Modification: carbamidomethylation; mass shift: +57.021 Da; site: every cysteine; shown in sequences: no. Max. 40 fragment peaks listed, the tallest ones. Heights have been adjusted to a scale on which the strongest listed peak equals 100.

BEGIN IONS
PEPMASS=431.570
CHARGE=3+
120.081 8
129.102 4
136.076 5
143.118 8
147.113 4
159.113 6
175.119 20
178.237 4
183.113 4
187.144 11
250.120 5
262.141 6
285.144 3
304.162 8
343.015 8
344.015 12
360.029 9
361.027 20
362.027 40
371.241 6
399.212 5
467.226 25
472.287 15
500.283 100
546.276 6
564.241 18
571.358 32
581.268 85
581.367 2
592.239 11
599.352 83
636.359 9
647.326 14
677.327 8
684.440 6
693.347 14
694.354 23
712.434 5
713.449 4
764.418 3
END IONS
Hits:
1. RLTEVINYER (0.99)
PTMs: none
Chemical formula: C56H93N17O18
Intensity explained: 67%
Bonds covered: 7 of 9
Order not fixed by the main ion series: R1-T3
Fragment matches:
136.076	immonium Y
175.119	y1+
304.162	y2+
371.241	b3+
467.226	y3+
472.287	a4+
500.283	b4+
564.241	y4-NH3+
571.358	a5+
581.268	y4+
599.352	b5+
677.327	y5-NH3+
684.440	a6+
694.354	y5+
712.434	b6+

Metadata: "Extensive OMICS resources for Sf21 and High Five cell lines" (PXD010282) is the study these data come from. The study covers Spodoptera frugiperda and Trichoplusia ni. Conditions of this sample: strain: High Five; material: cells; extract: tryptic peptides, high pH reversed-phase prefractionated; method: MaxQuant Andromeda peak list, HCD FTMS. Enzymatic digestion was performed using trypsin. Fragment m/z values are singly charged equivalents where a charge could be assigned, and as recorded otherwise.